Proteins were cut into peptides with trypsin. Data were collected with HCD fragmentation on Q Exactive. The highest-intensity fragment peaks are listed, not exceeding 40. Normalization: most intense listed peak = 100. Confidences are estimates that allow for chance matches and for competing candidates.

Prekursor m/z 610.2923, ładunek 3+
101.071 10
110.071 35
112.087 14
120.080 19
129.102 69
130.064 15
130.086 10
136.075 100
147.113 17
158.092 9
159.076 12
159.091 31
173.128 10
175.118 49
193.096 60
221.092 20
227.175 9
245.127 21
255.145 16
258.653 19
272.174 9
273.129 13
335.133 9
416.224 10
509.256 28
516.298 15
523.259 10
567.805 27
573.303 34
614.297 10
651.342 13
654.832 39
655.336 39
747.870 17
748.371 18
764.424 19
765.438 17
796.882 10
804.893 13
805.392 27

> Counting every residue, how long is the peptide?
Residues: 15.

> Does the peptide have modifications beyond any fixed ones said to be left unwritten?
No, nothing to report.

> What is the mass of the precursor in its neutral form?
Using (m/z − 1.00728) × 3, the mass is 1827.855 Da.

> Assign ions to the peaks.
ion	m/z
Imm-R-NH3	112.09
Imm-Y	136.08
y1-NH3	158.09
Imm-W	159.09
y1	175.12
a2	193.10
b2	221.09
y4++	258.65
b3	335.13
y7++	416.22
y9++	509.26
y4	516.30
y10++	573.30
y5-NH3	614.30
y11++	654.83
y11++ iso1	655.34
y12++	747.87
y12++ iso1	748.37
y13++	804.89

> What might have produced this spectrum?
GYNWYKGETVDANRR 99%

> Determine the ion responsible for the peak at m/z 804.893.
The ion at m/z 804.893 is y13++, corresponding to the last 13 residues (NWYKGETVDANRR), charge 2+.

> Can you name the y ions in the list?
y1, y4, y7, y9, y10, y11, y12 and y13.

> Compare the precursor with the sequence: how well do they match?
m/z calculated: 610.2957. Resulting error: -5.6 ppm.